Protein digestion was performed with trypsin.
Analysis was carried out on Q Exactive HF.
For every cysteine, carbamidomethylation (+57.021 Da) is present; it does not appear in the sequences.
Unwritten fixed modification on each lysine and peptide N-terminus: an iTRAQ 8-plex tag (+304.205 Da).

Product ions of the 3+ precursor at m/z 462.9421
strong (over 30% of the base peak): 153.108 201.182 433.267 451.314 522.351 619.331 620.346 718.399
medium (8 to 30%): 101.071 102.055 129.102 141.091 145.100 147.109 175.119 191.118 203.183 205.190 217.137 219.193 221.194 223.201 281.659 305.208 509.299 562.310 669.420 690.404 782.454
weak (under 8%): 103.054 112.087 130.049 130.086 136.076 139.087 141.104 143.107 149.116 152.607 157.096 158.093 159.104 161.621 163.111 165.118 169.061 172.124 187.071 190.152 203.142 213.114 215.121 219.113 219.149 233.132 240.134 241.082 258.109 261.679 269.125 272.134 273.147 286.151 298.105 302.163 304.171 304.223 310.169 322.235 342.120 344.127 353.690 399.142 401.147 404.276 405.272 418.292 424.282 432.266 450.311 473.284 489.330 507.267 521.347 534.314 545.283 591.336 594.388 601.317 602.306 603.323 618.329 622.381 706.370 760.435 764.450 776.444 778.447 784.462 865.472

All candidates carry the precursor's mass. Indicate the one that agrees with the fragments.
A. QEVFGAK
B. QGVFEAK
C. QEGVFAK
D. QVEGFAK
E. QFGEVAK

C fits best.

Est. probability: 0.99
Peak annotations: 101.071 = Q immonium, 102.055 = E immonium, 261.679 = y2²⁺, 305.208 = cleaved tag, 405.272 = a1, 433.267 = b1, 451.314 = y1, 522.351 = y2, 534.314 = a2, 545.283 = b2-NH3, 562.310 = b2, 591.336 = a3, 601.317 = b3-H2O, 602.306 = b3-NH3, 619.331 = b3, 669.420 = y3, 690.404 = a4, 718.399 = b4, 865.472 = b5